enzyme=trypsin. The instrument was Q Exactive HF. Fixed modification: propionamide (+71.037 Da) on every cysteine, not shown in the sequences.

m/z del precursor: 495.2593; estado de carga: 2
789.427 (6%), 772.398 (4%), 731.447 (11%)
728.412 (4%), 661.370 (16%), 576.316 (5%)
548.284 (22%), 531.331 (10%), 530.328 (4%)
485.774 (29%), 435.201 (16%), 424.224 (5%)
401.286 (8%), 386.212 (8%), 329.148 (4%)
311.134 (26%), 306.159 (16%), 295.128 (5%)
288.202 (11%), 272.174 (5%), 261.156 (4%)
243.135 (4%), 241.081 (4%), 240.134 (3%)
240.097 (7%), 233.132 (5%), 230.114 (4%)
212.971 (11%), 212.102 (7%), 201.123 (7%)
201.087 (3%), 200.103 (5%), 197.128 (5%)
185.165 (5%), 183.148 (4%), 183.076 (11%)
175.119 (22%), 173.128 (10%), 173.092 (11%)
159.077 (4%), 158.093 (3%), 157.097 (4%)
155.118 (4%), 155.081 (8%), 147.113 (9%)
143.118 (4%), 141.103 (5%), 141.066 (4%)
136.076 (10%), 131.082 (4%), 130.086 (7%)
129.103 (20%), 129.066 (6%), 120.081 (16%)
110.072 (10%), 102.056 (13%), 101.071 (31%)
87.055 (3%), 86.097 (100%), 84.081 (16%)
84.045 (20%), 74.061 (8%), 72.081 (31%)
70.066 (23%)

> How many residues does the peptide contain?
A total of 8 residues.

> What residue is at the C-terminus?
Arginine (R)

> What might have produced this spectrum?
EAQLLEMR
Est. probability: 99%
Runners-up: -

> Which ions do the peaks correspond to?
{"86.097": "Imm-L/I", "101.071": "Imm-Q", "311.134": "b3-H2O", "175.119": "y1", "548.284": "y4", "84.045": "Imm-E-H2O", "435.201": "y3", "306.159": "y2", "661.370": "y5", "102.056": "a1", "183.076": "b2-H2O", "173.092": "a2", "386.212": "y6-H2O++", "789.427": "y6", "200.103": "internal AQ", "424.224": "b4-H2O", "329.148": "b3", "772.398": "y6-NH3", "243.135": "internal LE", "158.093": "y1-NH3", "201.087": "b2"}

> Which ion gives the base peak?
The m/z 86.097 peak is Imm-L/I, meaning the immonium ion of leucine or isoleucine.

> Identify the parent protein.
Kinesin family member 13B (KIF13B, A0A3Q1NM85), residues 1264 to 1271.

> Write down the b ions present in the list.
b2 and b3.

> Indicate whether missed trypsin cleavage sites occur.
Count: 0.